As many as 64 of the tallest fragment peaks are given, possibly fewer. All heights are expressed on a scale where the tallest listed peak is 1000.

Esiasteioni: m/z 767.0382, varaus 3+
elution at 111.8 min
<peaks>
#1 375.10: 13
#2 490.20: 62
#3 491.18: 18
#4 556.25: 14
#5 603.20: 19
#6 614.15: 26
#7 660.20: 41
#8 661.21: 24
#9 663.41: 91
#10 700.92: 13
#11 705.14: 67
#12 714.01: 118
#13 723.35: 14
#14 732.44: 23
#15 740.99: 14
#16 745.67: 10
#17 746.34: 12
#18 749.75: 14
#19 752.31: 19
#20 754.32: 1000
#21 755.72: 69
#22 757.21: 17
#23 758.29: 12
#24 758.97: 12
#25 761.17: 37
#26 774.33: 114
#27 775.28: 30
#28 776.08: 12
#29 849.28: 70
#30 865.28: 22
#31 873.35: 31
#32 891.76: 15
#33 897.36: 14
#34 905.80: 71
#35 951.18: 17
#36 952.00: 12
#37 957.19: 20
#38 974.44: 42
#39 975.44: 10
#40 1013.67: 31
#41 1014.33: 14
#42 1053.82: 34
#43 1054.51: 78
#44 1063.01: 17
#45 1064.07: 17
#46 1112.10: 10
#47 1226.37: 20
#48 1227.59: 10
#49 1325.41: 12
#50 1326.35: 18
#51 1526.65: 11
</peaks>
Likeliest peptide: [TMT6plex]-WGEYWC[Carbamidomethyl]DVTVNGLDTVR, probability 99%
Calculated monoisotopic mass: 2298.0942 Da
Share of listed intensity explained: 66%
Source protein: Large ribosomal subunit protein bL9m (Mrpl9, Q99N94)
Taxon: Mus musculus
Fragment assignments: [(490.20, "y4"), (660.20, "y6"), (774.33, "y7"), (873.35, "y8"), (974.44, "y9"), (1226.37, "b7"), (663.41, "b8(2+)"), (714.01, "b9(2+)"), (754.32, "b10-H2O(2+)"), (1053.82, "b16-H2O(2+)"), (761.17, "precursor-H2O(3+)"), (491.18, "y4 M+1"), (775.28, "y7 M+1"), (975.44, "y9 M+1")]

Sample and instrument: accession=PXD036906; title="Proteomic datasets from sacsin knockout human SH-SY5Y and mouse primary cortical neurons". Organism(s): Mus musculus. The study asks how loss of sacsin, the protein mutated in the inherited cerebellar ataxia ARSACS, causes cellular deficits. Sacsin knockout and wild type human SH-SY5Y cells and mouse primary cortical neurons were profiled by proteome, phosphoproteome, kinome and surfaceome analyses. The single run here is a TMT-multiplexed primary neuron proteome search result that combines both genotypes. Digested with trypsin. Fragmentation: CID. Expect fragment mass errors of up to 0.5 m/z.